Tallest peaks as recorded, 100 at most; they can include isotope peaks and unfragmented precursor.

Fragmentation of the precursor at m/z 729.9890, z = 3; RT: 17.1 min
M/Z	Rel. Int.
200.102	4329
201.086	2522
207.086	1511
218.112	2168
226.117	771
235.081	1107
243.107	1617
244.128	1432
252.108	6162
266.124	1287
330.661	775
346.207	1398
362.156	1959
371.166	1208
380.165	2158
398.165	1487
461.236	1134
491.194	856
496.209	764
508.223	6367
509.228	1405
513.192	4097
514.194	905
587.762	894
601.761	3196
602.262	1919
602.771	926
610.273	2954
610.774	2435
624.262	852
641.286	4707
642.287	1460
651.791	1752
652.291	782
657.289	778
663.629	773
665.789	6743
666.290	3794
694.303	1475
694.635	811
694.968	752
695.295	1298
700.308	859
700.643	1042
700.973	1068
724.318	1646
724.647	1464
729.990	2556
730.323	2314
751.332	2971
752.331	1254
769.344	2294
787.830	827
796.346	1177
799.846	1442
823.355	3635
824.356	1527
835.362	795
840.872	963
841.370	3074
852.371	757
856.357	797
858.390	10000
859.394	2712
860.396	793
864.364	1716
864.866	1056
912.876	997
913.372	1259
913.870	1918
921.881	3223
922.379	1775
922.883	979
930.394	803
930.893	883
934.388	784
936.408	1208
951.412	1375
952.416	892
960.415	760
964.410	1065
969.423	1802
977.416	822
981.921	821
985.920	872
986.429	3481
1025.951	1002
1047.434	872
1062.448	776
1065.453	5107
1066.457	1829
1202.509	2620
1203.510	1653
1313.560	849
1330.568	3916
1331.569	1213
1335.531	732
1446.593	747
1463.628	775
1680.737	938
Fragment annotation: 218.112: y2 +QA, 346.207: y3 +K, 461.236: y4 +D, 858.390: y8, 1680.737: y15, 840.872: y15++, 1025.951: y18++ +NQQ, 252.108: b2 +HN, 380.165: b3 +Q, 508.223: b4 +Q, 835.362: b7 +PTE, 936.408: b8 +T, 1065.453: b9 +E, 1202.509: b10 +H, 601.761: b10++, 1330.568: b11 +Q, 665.789: b11++, 799.846: b14++ +PGN, 864.364: b15++ +E, 921.881: b16++ +D, 985.920: b17++ +K, 200.102: y2-H2O, 201.086: y2-NH3, 841.370: y8-NH3, 969.423: y9-NH3, 960.415: y17-NH3++, 235.081: b2-NH3, 362.156: b3-H2O, 491.194: b4-NH3, 1047.434: b9-H2O, 912.876: b16-H2O++, 913.372: b16-NH3++, 977.416: b17-NH3++, 724.318: prec-NH3+++, 729.990: prec+++, 226.117: int(QP), 243.107: int(NQ), 244.128: int(DK), 266.124: int(HQ), 371.166: int(NQQ), 398.165: int(PGNE), 496.209: int(TEHQ), 513.192: int(PGNED), 641.286: int(PGNEDK), 695.295: int(PTETEH), 509.228: b4 isotope, 514.194: int(PGNED) isotope, 602.262: b10++ isotope, 642.287: int(PGNEDK) isotope, 666.290: b11++ isotope, 724.647: prec-NH3+++ isotope, 730.323: prec+++ isotope, 859.394: y8 isotope, 860.396: y8 2nd isotope, 864.866: b15++ isotope, 913.870: b16-NH3++ isotope, 922.379: b16++ isotope, 922.883: b16++ 2nd isotope, 1066.457: b9 isotope, 1203.510: b10 isotope, 1331.569: b11 isotope
Plausible peptides: {"HNQQPTETEHQPGNEDKQA": "firm"}
Modified residues: none | Calculated mass: 2186.9577 Da | Matched intensity: 73% | Order taken from the database: P5-E7, P12-N14, Q18-A19

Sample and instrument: The protease here was trypsin. How were the spectra acquired? On Orbitrap Fusion Lumos, using HCD.